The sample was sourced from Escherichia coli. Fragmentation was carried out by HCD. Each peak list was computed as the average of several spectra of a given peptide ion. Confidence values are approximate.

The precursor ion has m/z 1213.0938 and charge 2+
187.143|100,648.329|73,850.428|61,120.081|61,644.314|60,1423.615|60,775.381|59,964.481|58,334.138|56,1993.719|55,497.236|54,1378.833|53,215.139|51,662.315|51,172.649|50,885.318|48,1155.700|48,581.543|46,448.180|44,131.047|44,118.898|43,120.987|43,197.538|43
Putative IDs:
#1 TLNDAFIILDESQN(deam)TTIEQMK | 85%
#2 something unlisted | 15%
PTMs: deamidation on N14
Calculated monoisotopic mass: 2424.1730 Da
Intensity explained: 53%
Organism: Escherichia coli
Stretches of unproven order: T1-L2, N3-F6, I8-N14, I17-K21
Annotation: 120.081: F immonium, 187.143: a2, 215.139: b2, 334.138: internal DAF, 448.180: internal NDAF, 497.236: b5-H2O, 644.314: b6-H2O, 648.329: y5, 662.315: b6, 775.381: b7, 850.428: y7